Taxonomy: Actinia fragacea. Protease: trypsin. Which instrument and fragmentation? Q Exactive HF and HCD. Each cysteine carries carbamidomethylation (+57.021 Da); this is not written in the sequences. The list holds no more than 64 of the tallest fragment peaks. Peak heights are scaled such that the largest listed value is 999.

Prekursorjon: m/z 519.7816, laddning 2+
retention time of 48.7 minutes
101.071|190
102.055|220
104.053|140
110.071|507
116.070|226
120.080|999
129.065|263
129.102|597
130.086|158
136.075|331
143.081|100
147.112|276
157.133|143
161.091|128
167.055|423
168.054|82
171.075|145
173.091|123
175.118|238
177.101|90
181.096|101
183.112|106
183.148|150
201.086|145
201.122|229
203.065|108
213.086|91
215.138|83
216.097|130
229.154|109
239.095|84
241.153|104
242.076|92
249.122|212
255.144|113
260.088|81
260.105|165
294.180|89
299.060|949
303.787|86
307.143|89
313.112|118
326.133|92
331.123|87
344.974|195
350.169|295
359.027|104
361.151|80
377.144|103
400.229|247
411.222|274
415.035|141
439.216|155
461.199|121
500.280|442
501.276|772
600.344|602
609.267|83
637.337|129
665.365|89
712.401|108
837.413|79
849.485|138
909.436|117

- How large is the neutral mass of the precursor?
  The neutral mass is 1037.549 Da, from (m/z − 1.00728) × 2.

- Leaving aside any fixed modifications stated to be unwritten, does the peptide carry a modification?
  Yes; cyclisation to pyroglutamate on the N-terminus.

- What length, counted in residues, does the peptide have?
  A total of 10 residues.

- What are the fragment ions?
  175.118 [y1 +R], 400.229 [y4 +GAP], 501.276 [y5 +T], 600.344 [y6 +V], 326.133 [b3 +(-17.03)-QVD], 439.216 [b4 +I], 255.144 [y2-NH3], 183.112 [a2], 411.222 [a4], 101.071 [immonium Q]

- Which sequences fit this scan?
  #1 (-17.03)-QVDIVTGAPR 0.99

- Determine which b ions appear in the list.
  b3 and b4.

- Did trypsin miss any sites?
  The peptide contains none.